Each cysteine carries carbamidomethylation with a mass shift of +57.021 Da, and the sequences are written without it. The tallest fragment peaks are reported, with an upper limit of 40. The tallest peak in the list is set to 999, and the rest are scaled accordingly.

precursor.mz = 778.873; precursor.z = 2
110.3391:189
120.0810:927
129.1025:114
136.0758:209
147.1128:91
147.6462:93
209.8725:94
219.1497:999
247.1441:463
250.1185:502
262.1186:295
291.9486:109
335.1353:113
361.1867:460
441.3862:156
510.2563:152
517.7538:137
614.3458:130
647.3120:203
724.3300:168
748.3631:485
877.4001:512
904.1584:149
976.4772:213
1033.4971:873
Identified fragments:
- y1 +K, 147.1128
- y4 +EAY, 510.2563
- y5 +H, 647.3120
- y6 +T, 748.3631
- y7 +E, 877.4001
- y8 +V, 976.4772
- y9 +G, 1033.4971
- b2 +VF, 247.1441
- b3 +N, 361.1867
- y1-H2O, 129.1025
- a2, 219.1497
- internal-FN, 262.1186
- internal-NYG, 335.1353
- imm. F, 120.0810
- imm. Y, 136.0758
Sequences that fit: {"VFNYGVETHEAYK": "99%"}
Protein match: Ribosyldihydronicotinamide dehydrogenase [quinone] (NQO2, P16083)

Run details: Sample organism: Homo sapiens. Fragmentation = HCD.